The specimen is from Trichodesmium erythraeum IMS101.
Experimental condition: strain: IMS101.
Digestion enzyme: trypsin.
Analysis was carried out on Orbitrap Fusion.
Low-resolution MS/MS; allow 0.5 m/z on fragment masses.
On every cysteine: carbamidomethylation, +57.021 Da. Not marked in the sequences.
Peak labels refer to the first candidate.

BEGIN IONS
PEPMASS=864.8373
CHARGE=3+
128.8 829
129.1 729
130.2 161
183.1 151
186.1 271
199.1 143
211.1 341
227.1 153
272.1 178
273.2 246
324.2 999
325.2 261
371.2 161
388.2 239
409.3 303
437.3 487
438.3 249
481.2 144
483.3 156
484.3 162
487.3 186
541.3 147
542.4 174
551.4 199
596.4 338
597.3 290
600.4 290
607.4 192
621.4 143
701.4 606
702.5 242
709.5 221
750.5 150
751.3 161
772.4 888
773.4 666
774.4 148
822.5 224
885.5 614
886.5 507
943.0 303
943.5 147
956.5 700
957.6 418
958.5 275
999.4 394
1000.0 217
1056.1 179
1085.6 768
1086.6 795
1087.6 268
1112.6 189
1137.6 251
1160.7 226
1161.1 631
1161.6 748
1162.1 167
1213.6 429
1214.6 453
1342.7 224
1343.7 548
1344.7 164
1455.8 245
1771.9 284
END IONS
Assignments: [(388.2, "y_3 +VNR"), (487.3, "y_4 +V"), (600.4, "y_5 +L"), (701.4, "y_6 +T"), (772.4, "y_7 +A"), (885.5, "y_8 +L"), (956.5, "y_9 +A"), (1085.6, "y_10 +E"), (1213.6, "y_11 +K"), (607.4, "y_11^2"), (1342.7, "y_12 +E"), (1455.8, "y_13 +I"), (943.0, "y_17^2"), (999.4, "y_18^2 +I"), (1056.1, "y_19^2 +L"), (1112.6, "y_20^2 +L"), (1161.1, "y_21^2 +P"), (273.2, "b_3 +SGK"), (483.3, "b_5 +PL"), (596.4, "b_6 +L"), (709.5, "b_7 +I"), (822.5, "b_8 +L"), (1137.6, "b_11 +AED"), (272.1, "y_2-NH3"), (371.2, "y_3-NH3"), (702.5, "y_6+i"), (957.6, "y_9+i")]
Likeliest peptide: SGKPLLILAEDIEKEALATLVVNR, 0.99
Chemical formula: C116H202N30O36
Explained intensity: 44%
Bond coverage: 17 of 23
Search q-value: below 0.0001
Species: Trichodesmium erythraeum
Residues the ladder does not order: S1-K3, A9-D11, V22-R24